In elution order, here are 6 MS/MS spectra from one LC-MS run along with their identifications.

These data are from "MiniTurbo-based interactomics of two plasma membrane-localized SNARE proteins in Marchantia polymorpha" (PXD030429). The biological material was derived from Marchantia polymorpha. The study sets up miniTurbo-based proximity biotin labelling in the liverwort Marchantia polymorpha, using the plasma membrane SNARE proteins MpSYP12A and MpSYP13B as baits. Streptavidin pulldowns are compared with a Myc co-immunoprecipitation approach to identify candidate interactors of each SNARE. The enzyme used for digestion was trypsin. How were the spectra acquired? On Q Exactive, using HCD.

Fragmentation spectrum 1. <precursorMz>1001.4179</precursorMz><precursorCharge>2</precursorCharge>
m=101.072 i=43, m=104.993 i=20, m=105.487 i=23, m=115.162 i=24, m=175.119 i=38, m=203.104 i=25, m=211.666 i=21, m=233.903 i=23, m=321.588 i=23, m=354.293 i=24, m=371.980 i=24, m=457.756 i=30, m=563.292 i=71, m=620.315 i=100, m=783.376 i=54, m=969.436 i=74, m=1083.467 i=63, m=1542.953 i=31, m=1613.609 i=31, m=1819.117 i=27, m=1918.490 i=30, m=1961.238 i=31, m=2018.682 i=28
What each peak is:
* 175.12 = y1 +R
* 563.29 = y5
* 620.32 = y6 +G
* 783.38 = y7 +Y
* 969.44 = y9 +GE
* 1083.47 = y10 +N
* 101.07 = immonium Q
Suggested sequence: GSQDDGSGDVNGEYGPGAYR via the M+1 peak
Conf.: 90%

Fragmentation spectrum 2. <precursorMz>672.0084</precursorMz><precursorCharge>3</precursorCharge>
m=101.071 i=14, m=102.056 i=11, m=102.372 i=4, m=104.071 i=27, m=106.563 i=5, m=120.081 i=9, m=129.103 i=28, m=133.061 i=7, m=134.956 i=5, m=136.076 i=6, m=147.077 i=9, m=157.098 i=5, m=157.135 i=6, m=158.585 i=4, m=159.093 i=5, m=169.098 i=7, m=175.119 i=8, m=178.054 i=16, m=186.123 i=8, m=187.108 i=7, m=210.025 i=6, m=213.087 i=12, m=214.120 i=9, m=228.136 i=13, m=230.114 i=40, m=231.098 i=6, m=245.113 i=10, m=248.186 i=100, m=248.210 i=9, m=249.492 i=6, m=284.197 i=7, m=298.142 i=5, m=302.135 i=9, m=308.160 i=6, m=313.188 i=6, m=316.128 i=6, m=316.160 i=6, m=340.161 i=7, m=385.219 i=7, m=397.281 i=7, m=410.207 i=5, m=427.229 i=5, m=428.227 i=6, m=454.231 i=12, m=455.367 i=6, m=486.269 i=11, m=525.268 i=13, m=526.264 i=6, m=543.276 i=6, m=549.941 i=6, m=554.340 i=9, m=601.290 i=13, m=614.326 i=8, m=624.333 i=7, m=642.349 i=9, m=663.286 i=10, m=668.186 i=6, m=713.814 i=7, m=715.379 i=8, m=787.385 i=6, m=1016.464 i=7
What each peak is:
* 133.06 = y1 +N
* 230.11 = y2 +P
* 486.27 = y4 +KQ
* 614.33 = y6 +GA
* 715.38 = y7 +T
* 231.10 = b2 +ET
* 543.28 = b5 +IQA
* 642.35 = b6 +V
* 340.16 = y3-H2O
* 213.09 = b2-H2O
* 454.23 = b4-H2O
* 525.27 = b5-H2O
* 624.33 = b6-H2O
* 102.06 = a1
* 302.14 = SVD internal
* 313.19 = IQA internal
* 385.22 = GAKQ internal
* 427.23 = QAVQ internal
* 101.07 = immonium Q
Suggested sequence: ETIQAVQVESVDTGAKQPN
Conf.: 90%

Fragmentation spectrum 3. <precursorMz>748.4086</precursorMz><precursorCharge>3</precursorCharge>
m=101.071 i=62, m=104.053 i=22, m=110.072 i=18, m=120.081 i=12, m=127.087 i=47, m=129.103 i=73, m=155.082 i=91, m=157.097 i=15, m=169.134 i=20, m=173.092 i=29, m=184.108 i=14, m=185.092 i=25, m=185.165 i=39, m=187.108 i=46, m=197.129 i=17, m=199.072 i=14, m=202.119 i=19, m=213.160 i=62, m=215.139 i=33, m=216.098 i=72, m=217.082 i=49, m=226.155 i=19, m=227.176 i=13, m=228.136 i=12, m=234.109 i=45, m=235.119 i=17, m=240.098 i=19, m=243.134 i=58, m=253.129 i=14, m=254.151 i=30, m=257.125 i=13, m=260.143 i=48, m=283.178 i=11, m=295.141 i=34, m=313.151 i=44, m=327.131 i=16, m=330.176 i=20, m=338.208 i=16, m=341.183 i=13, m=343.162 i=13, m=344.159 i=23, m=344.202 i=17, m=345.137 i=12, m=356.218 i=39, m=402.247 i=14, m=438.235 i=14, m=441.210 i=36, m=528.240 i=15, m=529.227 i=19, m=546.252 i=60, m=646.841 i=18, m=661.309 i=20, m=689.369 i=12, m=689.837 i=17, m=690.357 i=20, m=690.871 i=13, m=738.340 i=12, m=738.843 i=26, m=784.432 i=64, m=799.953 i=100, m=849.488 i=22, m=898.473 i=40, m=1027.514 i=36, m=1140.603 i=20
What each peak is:
* 234.11 = y2 +QS
* 546.25 = y5 +PSQ
* 213.16 = b2 +VL
* 344.20 = b3 +M
* 799.95 = b15++
* 849.49 = b16++ +V
* 216.10 = y2-H2O
* 217.08 = y2-NH3
* 344.16 = y3-H2O
* 345.14 = y3-NH3
* 528.24 = y5-H2O
* 529.23 = y5-NH3
* 1027.51 = y10-H2O
* 228.14 = b4-NH3++
* 185.17 = a2
* 283.18 = KPG internal
* 295.14 = PSQ-H2O internal
* 313.15 = PSQ internal
* 441.21 = PSQQ internal
* 101.07 = immonium Q
* 104.05 = immonium M
* 120.08 = immonium F
Suggested sequence: VLMKPGKPVTFATIDVPSQQS
Conf.: 90%

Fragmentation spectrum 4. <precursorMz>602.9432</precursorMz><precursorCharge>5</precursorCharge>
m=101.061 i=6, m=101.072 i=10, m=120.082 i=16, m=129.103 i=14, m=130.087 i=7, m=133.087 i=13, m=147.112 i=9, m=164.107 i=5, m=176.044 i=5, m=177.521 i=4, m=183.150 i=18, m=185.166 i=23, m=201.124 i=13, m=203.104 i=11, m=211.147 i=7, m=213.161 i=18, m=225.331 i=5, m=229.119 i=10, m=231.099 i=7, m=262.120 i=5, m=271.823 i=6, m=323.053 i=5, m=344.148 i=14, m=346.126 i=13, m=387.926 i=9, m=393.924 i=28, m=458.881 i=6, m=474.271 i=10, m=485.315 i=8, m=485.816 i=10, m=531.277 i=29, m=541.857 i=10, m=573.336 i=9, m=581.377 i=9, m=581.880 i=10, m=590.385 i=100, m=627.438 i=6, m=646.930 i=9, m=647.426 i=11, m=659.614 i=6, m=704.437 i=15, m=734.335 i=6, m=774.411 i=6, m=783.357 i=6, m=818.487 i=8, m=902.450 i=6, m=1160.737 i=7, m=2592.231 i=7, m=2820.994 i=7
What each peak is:
* 147.11 = y1 +K
* 627.44 = y5
* 485.32 = y8++ +TQI
* 541.86 = y9++ +L
* 590.39 = y10++ +P
* 393.92 = y10+++
* 646.93 = y11++ +I
* 704.44 = y12++ +D
* 818.49 = y14++ +DI
* 213.16 = b2 +VL
* 474.27 = b4 +FN
* 573.34 = b5 +V
* 774.41 = b7 +NS
* 129.10 = y1-H2O
* 130.09 = y1-NH3
* 581.38 = y10-H2O++
* 581.88 = y10-NH3++
* 185.17 = a2
* 201.12 = DI-CO internal
* 203.10 = TE-CO internal
* 229.12 = DI internal
* 231.10 = TE internal
* 262.12 = FN internal
* 344.15 = DID internal
* 346.13 = TED internal
* 101.07 = immonium Q
* 120.08 = immonium F
* 485.82 = y8++ isotope
* 647.43 = y11++ isotope
Suggested sequence: VLFNVNSQLQTEDIDIPLTQIRPVKK via the M+2 peak
Conf.: 90%

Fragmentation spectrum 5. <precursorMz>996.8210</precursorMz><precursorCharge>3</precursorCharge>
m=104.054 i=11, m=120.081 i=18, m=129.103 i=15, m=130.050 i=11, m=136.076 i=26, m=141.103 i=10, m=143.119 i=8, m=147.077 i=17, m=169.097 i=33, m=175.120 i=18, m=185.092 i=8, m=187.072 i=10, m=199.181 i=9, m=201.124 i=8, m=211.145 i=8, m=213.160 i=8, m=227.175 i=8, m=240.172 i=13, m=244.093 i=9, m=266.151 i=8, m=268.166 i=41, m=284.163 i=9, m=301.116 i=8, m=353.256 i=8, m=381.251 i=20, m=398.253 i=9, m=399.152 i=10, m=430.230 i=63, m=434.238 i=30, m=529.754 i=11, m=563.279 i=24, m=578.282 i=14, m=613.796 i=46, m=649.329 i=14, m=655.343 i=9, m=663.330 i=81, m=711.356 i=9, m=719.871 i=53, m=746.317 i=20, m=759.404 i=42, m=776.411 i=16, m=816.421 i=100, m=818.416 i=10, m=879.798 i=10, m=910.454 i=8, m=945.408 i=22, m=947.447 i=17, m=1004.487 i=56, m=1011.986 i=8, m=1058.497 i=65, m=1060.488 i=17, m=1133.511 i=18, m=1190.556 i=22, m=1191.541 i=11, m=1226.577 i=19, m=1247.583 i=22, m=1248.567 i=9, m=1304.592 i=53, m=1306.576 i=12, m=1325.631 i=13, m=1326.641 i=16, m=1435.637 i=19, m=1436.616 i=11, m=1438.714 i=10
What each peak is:
* 175.12 = y1 +R
* 434.24 = y4 +STA
* 563.28 = y5 +E
* 759.40 = y7 +PV
* 816.42 = y8 +G
* 947.45 = y9 +M
* 1004.49 = y10 +G
* 1133.51 = y11 +E
* 1190.56 = y12 +G
* 1247.58 = y13 +G
* 1304.59 = y14 +G
* 1435.64 = y15 +M
* 945.41 = b8
* 1058.50 = b9 +L
* 529.75 = b9++
* 578.28 = b10++ +P
* 1226.58 = b11 +A
* 613.80 = b11++
* 1325.63 = b12 +V
* 663.33 = b12++
* 1438.71 = b13 +L
* 719.87 = b13++
* 776.41 = b14++ +L
* 711.36 = b13-NH3++
* 1011.99 = b20-NH3++
* 141.10 = PA-CO internal
* 169.10 = PA internal
* 187.07 = GE internal
* 199.18 = LL-CO internal
* 211.15 = LP internal
* 213.16 = VL internal
* 227.18 = LL internal
* 244.09 = NE internal
* 268.17 = PAV internal
* 301.12 = GGGE internal
* 381.25 = LPAV internal
* 104.05 = immonium M
* 1326.64 = b12 isotope
Suggested sequence: RDLGMNEELPAVLLMGGGEGMGPVESTAR via the M+2 peak
Conf.: 99%

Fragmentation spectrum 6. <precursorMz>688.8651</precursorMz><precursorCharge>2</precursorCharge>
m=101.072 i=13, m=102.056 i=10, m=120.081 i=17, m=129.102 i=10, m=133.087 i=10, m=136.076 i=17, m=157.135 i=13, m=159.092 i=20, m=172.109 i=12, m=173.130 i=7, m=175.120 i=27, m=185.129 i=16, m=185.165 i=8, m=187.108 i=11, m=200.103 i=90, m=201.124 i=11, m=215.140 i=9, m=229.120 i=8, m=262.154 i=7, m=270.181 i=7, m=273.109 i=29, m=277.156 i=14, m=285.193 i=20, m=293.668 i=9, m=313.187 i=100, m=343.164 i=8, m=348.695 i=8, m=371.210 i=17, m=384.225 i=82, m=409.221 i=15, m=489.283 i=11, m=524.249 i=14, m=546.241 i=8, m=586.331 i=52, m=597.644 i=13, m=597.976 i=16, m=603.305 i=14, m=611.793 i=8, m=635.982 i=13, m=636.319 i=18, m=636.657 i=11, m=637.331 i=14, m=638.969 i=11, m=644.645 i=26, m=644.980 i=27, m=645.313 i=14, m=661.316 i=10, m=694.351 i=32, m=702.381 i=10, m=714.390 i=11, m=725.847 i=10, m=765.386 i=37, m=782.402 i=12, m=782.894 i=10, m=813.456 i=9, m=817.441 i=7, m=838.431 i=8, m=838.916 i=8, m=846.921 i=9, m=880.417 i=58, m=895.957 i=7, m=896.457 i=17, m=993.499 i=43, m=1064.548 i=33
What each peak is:
* 175.12 = y1 +R
* 262.15 = y2 +S
* 409.22 = y3 +F
* 524.25 = y4 +D
* 637.33 = y5 +L
* 694.35 = y6 +G
* 765.39 = y7 +A
* 880.42 = y8 +D
* 993.50 = y9 +L
* 1064.55 = y10 +A
* 200.10 = b2 +(+43.01)-GV
* 313.19 = b3 +L
* 384.23 = b4 +A
* 172.11 = a2
* 285.19 = a3
* 157.14 = LA-CO internal
* 185.13 = LA internal
* 201.12 = LD-CO internal
* 229.12 = LD internal
* 120.08 = immonium F
Suggested sequence: (+43.01)-GVLALDAGLDFSR
Conf.: 90%